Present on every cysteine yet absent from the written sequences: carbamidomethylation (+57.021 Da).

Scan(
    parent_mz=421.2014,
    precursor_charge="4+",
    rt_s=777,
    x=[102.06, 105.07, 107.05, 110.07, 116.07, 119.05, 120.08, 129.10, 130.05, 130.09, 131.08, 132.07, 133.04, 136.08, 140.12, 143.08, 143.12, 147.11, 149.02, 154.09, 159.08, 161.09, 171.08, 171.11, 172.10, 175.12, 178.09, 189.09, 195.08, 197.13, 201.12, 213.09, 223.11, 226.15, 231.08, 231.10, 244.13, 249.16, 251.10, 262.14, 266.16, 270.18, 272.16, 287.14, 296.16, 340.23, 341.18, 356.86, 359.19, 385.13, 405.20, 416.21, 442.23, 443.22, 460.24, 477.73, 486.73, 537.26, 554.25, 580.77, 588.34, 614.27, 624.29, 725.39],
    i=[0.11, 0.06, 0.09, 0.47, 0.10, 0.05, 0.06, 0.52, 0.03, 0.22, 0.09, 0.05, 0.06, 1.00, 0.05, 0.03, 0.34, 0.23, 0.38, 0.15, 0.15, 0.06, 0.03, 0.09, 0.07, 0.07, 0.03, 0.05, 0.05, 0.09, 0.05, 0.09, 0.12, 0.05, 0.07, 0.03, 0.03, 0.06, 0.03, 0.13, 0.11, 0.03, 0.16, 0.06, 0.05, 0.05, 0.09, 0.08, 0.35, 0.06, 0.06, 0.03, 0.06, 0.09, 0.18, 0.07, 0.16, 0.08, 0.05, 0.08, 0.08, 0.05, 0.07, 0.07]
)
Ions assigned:
| m/z | ion |
|---|---|
| 147.11 | y1 |
| 262.14 | y2 |
| 359.19 | y3 |
| 460.24 | y4 |
| 588.34 | y5 |
| 725.39 | y6 |
| 443.22 | y7 2+ |
| 486.73 | y8 2+ |
| 537.26 | y9 2+ |
| 580.77 | y10 2+ |
| 624.29 | y11 2+ |
| 159.08 | b2 |
| 272.16 | b3 |
| 129.10 | y1-H2O |
| 130.09 | y1-NH3 |
| 244.13 | y2-H2O |
| 341.18 | y3-H2O |
| 442.23 | y4-H2O |
| 477.73 | y8-H2O 2+ |
| 131.08 | a2 |
| 143.12 | GI-CO internal |
| 161.09 | ST-CO internal |
| 171.08 | ST-H2O internal |
| 171.11 | GI internal |
| 189.09 | ST internal |
| 213.09 | PD internal |
| 223.11 | YS-CO internal |
| 251.10 | YS internal |
| 266.16 | HK internal |
| 385.13 | SCH internal |
| 110.07 | immonium H |
| 133.04 | immonium C(cam) |
| 136.08 | immonium Y |
First choice: TGIYSSTSCHKTPDK
How sure: 0.99
Formula: C70H112N20O26S
Calculated mass: 1680.7777 Da
Mass error: -0.7 ppm
Backbone bonds with an ion: 13 of 14
Taxon: Homo sapiens
Measured neutral mass: 1680.776 Da
Order taken from the database: T1-G2

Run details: The material is from Homo sapiens. Recorded for this sample: strain: EBV-transformed B-lymphoblastoid cell line; material: cells; medium: RPMI with 10% fetal calf serum; extract: HLA-DQ bound peptides, anti-DQ affinity purification and acid elution; method: nano-LC C18, Q Exactive data-dependent acquisition, positive mode. Peptides were fragmented with HCD.